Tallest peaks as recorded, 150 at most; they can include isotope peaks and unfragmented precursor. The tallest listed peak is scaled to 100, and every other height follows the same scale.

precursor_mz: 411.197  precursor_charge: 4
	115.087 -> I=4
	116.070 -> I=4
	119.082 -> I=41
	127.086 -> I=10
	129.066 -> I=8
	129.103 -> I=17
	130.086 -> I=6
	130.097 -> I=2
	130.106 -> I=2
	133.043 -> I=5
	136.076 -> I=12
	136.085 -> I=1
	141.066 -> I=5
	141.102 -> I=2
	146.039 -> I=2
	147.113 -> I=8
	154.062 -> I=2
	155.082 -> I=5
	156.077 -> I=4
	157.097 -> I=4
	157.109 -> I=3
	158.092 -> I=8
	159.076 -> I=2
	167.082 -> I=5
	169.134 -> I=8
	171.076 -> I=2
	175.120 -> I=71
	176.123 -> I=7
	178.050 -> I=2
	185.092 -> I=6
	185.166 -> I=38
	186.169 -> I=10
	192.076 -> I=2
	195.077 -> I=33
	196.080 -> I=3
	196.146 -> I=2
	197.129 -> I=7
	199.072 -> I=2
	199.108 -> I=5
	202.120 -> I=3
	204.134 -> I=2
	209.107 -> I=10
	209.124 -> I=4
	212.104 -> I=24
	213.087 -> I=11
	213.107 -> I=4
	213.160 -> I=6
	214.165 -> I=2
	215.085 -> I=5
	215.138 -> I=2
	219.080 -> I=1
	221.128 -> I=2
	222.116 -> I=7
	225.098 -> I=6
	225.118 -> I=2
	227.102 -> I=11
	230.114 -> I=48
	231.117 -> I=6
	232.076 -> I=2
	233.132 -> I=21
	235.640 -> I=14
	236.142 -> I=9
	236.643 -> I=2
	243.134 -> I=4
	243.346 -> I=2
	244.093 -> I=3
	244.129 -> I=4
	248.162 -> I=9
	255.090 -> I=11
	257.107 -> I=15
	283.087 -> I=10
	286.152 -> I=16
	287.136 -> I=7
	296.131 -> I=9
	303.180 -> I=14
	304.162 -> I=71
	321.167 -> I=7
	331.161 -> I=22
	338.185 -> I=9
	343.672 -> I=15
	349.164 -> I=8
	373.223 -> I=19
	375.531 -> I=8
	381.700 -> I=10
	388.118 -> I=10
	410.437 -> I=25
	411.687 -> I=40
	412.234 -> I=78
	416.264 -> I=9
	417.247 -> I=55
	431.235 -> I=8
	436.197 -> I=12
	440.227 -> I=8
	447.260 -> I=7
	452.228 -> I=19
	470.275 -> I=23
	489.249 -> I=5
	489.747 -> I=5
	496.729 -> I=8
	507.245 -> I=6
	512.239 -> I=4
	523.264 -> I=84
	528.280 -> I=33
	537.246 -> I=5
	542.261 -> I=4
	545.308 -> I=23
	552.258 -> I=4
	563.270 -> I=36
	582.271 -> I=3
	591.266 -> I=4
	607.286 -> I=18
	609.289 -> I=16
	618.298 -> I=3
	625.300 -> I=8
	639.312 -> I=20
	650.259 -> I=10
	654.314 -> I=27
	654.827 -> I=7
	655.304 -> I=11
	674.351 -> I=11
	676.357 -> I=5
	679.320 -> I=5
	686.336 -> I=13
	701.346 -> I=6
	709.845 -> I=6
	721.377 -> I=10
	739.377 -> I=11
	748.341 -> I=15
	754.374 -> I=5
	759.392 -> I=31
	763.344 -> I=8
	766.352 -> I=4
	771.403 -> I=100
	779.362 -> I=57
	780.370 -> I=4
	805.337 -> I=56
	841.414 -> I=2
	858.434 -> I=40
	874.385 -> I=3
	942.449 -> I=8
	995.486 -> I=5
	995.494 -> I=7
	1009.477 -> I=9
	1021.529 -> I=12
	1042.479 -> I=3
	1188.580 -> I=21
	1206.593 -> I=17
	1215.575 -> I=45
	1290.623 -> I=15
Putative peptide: TQMSAAH(+57.02)SPEQIER - outside chance; alternatively TQM(+57.02)SAAHSPEQIER - outside chance
Observed mass: 1640.759 Da
Labelled peaks (first sequence):
ion	m/z
y1-H2O	157.109
y1-NH3	158.092
y1	175.120
y1 13C	176.123
a2	202.120
b2-H2O	212.104
b2-NH3	213.087
b2-H2O 13C	213.107
b2	230.114
b2 13C	231.117
y2-H2O	286.152
y2-NH3	287.136
y2	304.162
y3	417.247
y4-NH3	528.280
y4	545.308
y5	674.351
y6-NH3	754.374
y6	771.403
y7-NH3	841.414
y7	858.434

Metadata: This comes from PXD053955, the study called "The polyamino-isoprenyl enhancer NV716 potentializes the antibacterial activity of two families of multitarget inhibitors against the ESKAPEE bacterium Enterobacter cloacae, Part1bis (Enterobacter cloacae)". Source organism: Enterobacter cloacae. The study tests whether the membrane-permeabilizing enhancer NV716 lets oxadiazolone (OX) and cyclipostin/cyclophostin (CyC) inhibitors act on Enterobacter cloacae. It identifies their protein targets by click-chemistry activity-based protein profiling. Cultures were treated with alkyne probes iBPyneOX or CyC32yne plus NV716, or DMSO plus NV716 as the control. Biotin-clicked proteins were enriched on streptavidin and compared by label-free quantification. Experimental condition: strain: ATCC 23355; material: cell lysate; extract: streptavidin enrichment of click-labelled proteins. Proteolysis: trypsin. Acquired on Q Exactive Plus. Charge deconvolution was applied to those fragments whose charge was readable.